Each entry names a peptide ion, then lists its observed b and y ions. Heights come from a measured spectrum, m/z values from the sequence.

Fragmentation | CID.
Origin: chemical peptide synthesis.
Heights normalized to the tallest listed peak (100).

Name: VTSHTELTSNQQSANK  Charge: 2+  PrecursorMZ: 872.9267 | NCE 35
261.156 <6> "y2", 419.225 <17> "y4", 425.214 <14> "b4", 435.222 <6> "b8(2+)", 526.262 <33> "b5", 547.283 <6> "y5", 655.305 <36> "b6", 675.342 <8> "y6",
729.353 <17> "y13(2+)", 768.389 <42> "b7", 772.869 <17> "y14(2+)", 789.385 <61> "y7", 799.874 <14> "b15(2+)", 977.465 <100> "y9", 1070.511 <14> "b10", 1090.549 <78> "y10",
1198.570 <19> "b11", 1219.591 <47> "y11", 1320.639 <47> "y12", 1326.628 <19> "b12", 1413.661 <8> "b13", 1457.698 <6> "y13", 1484.698 <6> "b14", 1598.740 <6> "b15"

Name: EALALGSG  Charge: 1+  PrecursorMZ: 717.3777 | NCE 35
314.171 <20> "b3", 333.177 <22> "y4", 385.208 <44> "b4", 404.214 <51> "y5", 498.292 <93> "b5", 517.298 <16> "y6", 555.314 <56> "b6", 588.335 <2> "y7",
642.346 <100> "b7"

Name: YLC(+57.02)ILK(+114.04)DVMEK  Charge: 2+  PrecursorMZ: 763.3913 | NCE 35
276.155 <6> "y2", 277.155 <7> "b2", 407.196 <18> "y3", 432.218 <2> "y6(2+)", 437.185 <34> "b3", 488.760 <3> "y7(2+)", 506.264 <17> "y4", 550.269 <14> "b4",
621.291 <38> "y5", 625.318 <100> "y9(2+)", 663.353 <15> "b5", 681.860 <11> "y10(2+)", 690.339 <3> "b10(2+)", 863.429 <54> "y6", 905.491 <22> "b6", 976.513 <61> "y7",
1020.518 <10> "b7", 1089.597 <32> "y8", 1119.587 <17> "b8", 1249.628 <21> "y9", 1250.627 <21> "b9", 1379.670 <12> "b10"